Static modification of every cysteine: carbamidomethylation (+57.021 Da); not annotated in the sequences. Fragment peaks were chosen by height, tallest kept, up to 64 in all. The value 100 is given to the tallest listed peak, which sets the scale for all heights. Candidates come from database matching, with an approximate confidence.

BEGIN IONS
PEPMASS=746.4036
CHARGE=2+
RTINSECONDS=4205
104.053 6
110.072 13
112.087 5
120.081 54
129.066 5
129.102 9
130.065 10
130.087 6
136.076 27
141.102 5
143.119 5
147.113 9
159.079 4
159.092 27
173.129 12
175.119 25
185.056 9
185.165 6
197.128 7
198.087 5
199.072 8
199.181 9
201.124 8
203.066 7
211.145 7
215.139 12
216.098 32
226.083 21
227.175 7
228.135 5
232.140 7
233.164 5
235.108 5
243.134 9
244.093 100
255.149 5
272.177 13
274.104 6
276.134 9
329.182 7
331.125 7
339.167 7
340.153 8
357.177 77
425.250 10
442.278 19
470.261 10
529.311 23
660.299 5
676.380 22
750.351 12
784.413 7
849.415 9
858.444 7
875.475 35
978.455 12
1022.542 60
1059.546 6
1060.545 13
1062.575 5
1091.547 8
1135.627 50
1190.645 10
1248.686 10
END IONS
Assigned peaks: y1 +R = 175.119; y2 +G = 232.140; y4 +PL = 442.278; y5 +S = 529.311; y6 +F = 676.380; y8 +QA = 875.475; y9 +F = 1022.542; y10 +L = 1135.627; b2 +NE = 244.093; b3 +I = 357.177; b4 +L = 470.261; y4-NH3 = 425.250; y8-NH3 = 858.444; b2-H2O = 226.083; b3-H2O = 339.167; b3-NH3 = 340.153; a2 = 216.098; a3 = 329.182; int. IL-CO = 199.181; int. PL = 211.145; int. EI-CO = 215.139; int. IL = 227.175; int. FS = 235.108; int. EI = 243.134; int. FQ = 276.134; imm(R-NH3) = 112.087; imm(F) = 120.081
Candidates, best first:
1. NEILFQAFSPLGR	99%
PTMs: none; Theoretical neutral mass: 1490.7882 Da; Error: +3.0 ppm; Bonds covered: 9 of 12; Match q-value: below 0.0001; Residues whose order the peaks leave open: N1-E2, Q6-A7, P10-L11

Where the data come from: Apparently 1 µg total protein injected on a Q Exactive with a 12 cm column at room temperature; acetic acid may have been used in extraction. The peptides result from digestion with trypsin. Tandem mass spectra were obtained by HCD.